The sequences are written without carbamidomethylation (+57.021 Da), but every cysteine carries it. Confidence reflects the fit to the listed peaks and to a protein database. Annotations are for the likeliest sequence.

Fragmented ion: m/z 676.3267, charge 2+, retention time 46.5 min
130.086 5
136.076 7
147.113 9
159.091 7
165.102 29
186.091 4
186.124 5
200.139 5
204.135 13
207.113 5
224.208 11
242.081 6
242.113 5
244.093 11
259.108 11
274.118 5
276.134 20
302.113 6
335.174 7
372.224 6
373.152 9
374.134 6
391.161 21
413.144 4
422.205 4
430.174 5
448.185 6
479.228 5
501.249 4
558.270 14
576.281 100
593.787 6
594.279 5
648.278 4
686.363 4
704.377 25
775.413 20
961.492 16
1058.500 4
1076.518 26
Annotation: 147.113: y1; 204.135: y2; 335.174: y3; 422.205: y4; 479.228: y5; 576.281: y6; 704.377: y7; 775.413: y8; 961.492: y9; 1076.518: y10; 276.134: b2; 391.161: b3; 648.278: b5; 130.086: y1-NH3; 186.124: y2-H2O; 558.270: y6-H2O; 686.363: y7-H2O; 1058.500: y10-H2O; 593.787: y11-H2O^2+; 259.108: b2-NH3; 373.152: b3-H2O; 374.134: b3-NH3; 200.139: AK internal; 242.113: PGS internal; 244.093: QD internal; 274.118: DW-CO internal; 302.113: DW internal; 430.174: QDW internal; 501.249: DWAK internal; 159.091: Imm-W
Proposed peptide: FQDWAKPGSMGK
Conf.: 0.99
Lower-ranked matches: none found
Mods: none
Chemical formula: C61H90N16O17S
Calculated mass: 1350.6391 Da
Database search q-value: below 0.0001
Protein: Chlorophyll a-b binding protein, chloroplastic (KK1_030194, A0A151RZX1)
Neutral mass: 1350.639 Da
Order not fixed by the main ion series: F1-Q2

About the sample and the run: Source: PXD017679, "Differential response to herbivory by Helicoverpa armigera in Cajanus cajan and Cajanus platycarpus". Sample source (organism): Cajanus cajan. The sample: material: leaf. The digesting enzyme was trypsin. The instrument was Q Exactive HF.